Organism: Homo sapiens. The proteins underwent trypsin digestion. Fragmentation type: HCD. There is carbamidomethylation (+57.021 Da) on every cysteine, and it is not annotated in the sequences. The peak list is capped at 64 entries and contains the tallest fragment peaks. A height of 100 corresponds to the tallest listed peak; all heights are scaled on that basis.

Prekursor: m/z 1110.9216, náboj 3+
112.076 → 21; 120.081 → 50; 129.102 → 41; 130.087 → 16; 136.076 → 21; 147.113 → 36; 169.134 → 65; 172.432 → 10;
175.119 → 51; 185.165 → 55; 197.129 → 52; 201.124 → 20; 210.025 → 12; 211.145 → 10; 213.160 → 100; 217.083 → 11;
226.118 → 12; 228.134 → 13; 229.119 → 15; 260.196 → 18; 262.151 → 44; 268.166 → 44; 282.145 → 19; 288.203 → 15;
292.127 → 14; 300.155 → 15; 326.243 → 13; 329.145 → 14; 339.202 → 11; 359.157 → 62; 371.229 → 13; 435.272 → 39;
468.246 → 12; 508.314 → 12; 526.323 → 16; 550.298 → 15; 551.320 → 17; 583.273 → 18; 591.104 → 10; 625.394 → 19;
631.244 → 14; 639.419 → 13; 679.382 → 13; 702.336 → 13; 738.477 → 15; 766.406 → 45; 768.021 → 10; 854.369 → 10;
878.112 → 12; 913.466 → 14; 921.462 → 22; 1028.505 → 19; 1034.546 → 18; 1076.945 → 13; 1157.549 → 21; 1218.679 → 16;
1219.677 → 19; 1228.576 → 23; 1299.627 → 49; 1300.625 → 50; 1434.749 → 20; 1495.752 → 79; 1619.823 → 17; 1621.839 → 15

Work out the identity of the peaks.
120.081 Imm-F
129.102 y1-H2O
130.087 y1-NH3
136.076 Imm-Y
147.113 y1
185.165 a2
213.160 b2
260.196 y2
268.166 internal-PVA
282.145 internal-PTT-H2O
300.155 internal-PTT
326.243 b3
329.145 internal-AQE
339.202 internal-PVAA
371.229 y3-NH3
468.246 internal-PVAAE
526.323 internal-PTTLL
551.320 y4
583.273 internal-PVAAED
625.394 b6
679.382 y5
738.477 b7
766.406 y6
913.466 y7
1028.505 y8
1157.549 y9
1228.576 y10
1299.627 y11
1300.625 y11 iso1
1495.752 y13

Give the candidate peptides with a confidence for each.
LVLPTTLLTAQENDVNLPVAAEDFSQYQLK (confidence 99%)

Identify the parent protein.
Protein TALPID3 (KIAA0586, Q9BVV6), residues 1401 to 1430.

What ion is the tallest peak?
It is b2 at m/z 213.160: the first 2 residues (LV), charge 1+.